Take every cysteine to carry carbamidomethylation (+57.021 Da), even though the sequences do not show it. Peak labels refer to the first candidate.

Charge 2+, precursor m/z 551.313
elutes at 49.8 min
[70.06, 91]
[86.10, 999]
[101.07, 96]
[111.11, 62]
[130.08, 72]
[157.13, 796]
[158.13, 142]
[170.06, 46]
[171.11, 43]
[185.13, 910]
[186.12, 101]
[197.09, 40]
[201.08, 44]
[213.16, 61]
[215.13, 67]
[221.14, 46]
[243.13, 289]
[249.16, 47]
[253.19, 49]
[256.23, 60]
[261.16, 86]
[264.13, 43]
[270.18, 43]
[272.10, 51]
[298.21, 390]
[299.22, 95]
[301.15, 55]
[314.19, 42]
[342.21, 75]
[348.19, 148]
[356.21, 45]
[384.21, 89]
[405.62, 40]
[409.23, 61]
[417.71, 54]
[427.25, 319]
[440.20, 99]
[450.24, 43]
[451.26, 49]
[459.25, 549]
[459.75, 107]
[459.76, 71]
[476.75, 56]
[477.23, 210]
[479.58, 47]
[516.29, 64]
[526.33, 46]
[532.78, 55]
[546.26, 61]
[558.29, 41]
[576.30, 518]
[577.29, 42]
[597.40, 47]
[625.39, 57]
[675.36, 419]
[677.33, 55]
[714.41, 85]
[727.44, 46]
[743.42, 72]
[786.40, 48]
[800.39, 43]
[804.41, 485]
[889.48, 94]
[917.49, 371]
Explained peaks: 261.16 y2, 477.23 y4, 576.30 y5, 675.36 y6, 804.41 y7, 917.49 y8, 459.25 y8++, 185.13 b2, 298.21 b3, 427.25 b4, 526.33 b5, 625.39 b6, 130.08 y1-NH3, 558.29 y5-H2O, 786.40 y7-H2O, 450.24 y8-H2O++, 157.13 a2, 597.40 a6, 243.13 LE internal, 356.21 LLE internal, 86.10 imm L/I
Candidate: ALLEVVSENK
How sure: 65%
Other possibilities: ALELVVSENK (prob. 5%)
Two adjacent residues could be the other way round.
Precursor neutral mass: 1100.611 Da

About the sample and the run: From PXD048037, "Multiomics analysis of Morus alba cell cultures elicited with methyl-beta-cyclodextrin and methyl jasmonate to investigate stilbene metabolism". The sample was obtained from Morus alba. The sample: material: suspension culture cells; extract: total protein, phenol extraction, tryptic digest; time: 72 h. Enzyme: trypsin. Instrument: 6550 iFunnel Q-TOF LC/MS; fragmentation: CID.